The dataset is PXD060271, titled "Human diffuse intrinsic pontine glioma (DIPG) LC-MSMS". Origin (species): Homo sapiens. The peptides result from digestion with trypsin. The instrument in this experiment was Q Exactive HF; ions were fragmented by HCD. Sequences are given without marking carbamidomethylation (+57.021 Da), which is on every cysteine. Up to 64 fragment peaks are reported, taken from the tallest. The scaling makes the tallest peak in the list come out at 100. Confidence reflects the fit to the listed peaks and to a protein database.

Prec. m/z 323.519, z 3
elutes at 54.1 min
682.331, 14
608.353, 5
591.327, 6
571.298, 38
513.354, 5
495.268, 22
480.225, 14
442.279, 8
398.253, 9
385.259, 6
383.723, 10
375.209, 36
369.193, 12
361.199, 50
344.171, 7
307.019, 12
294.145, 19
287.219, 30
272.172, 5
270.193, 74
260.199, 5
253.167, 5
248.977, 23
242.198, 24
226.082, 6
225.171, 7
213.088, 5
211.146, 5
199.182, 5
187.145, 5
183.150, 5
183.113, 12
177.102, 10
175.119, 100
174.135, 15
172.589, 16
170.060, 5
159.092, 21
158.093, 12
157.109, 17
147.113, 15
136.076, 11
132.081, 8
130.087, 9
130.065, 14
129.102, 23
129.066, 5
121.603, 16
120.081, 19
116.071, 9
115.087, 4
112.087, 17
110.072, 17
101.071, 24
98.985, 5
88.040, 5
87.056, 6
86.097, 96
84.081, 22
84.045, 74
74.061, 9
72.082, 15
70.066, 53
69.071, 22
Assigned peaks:
  175.12 y1
  361.20 y2
  571.30 y4
  270.19 b2
  398.25 b3
  495.27 b4
  608.35 b5
  157.11 y1-H2O
  158.09 y1-NH3
  344.17 y2-NH3
  172.59 y2-NH3²⁺
  682.33 y5-NH3
  253.17 b2-NH3
  591.33 b5-NH3
  242.20 a2
  226.08 internal-QN(-nh3)
  84.05 imm(Q-NH3)
  86.10 imm(L/I)
  101.07 imm(Q)
  112.09 imm(R-NH3)
  159.09 imm(W)
Possible peptides:
1. RLQN(-nh3)LWR | 0.75